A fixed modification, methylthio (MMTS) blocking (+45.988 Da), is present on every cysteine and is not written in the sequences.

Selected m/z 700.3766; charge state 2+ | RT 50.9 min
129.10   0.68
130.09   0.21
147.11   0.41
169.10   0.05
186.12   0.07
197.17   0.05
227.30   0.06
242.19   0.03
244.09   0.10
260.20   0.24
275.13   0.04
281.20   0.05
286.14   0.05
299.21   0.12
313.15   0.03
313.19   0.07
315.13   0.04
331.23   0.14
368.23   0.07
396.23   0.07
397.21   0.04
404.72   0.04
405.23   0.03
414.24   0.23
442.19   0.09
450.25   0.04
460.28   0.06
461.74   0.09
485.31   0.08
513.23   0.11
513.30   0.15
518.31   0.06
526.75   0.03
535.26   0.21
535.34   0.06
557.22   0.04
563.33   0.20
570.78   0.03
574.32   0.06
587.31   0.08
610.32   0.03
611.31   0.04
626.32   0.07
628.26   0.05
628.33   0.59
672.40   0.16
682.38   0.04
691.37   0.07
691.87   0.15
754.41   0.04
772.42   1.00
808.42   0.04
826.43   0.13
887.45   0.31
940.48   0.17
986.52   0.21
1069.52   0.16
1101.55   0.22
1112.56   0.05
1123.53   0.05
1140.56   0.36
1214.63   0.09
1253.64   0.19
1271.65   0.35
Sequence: KGLDVDPTNEALK, probability 0.99
Modifications: none
Monoisotopic mass: 1398.7355 Da
Share of listed intensity explained: 88%
Bonds covered: 11 of 12
Order not fixed by the main ion series: P7-T8
Matched peaks:
129.10   0.68 = y1-H2O
130.09   0.21 = y1-NH3
147.11   0.41 = y1
169.10   0.05 = b2-NH3
186.12   0.07 = b2
197.17   0.05 = ?
227.30   0.06 = ?
242.19   0.03 = y2-H2O
244.09   0.10 = int. NE
260.20   0.24 = y2
275.13   0.04 = ?
281.20   0.05 = b3-H2O
286.14   0.05 = int. GLD
299.21   0.12 = b3
313.15   0.03 = int. PTN
313.19   0.07 = ?
315.13   0.04 = int. NEA
331.23   0.14 = y3
368.23   0.07 = ?
396.23   0.07 = b4-H2O
397.21   0.04 = b4-NH3
404.72   0.04 = b8-H2O(2+)
405.23   0.03 = ?
414.24   0.23 = b4
442.19   0.09 = int. PTNE
450.25   0.04 = ?
460.28   0.06 = y4
461.74   0.09 = b9-H2O(2+)
485.31   0.08 = a5
513.23   0.11 = int. PTNEA
513.30   0.15 = b5
518.31   0.06 = ?
526.75   0.03 = b10-NH3(2+)
535.26   0.21 = b10(2+)
535.34   0.06 = ?
557.22   0.04 = ?
563.33   0.20 = ?
570.78   0.03 = b11(2+)
574.32   0.06 = y5
587.31   0.08 = ?
610.32   0.03 = b6-H2O
611.31   0.04 = b6-NH3
626.32   0.07 = int. PTNEAL
628.26   0.05 = ?
628.33   0.59 = b6
672.40   0.16 = ?
682.38   0.04 = ?
691.37   0.07 = parent-H2O(2+)
691.87   0.15 = parent-NH3(2+)
754.41   0.04 = y7-H2O
772.42   1.00 = y7
808.42   0.04 = b8-H2O
826.43   0.13 = b8
887.45   0.31 = y8
940.48   0.17 = b9
986.52   0.21 = y9
1069.52   0.16 = b10
1101.55   0.22 = y10
1112.56   0.05 = a11
1123.53   0.05 = b11-NH3
1140.56   0.36 = b11
1214.63   0.09 = y11
1253.64   0.19 = b12
1271.65   0.35 = y12

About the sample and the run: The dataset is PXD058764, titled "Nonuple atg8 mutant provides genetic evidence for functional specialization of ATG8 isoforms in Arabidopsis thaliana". The sample was prepared from Arabidopsis thaliana. Sample details: strain: Col-0; material: seedlings, 7-day-old; extract: streptavidin pull-down of biotinylated proteins, on-bead trypsin digest. The proteins were cleaved with trypsin. The fragmentation method was HCD, and the measurements were made on Orbitrap Exploris 480.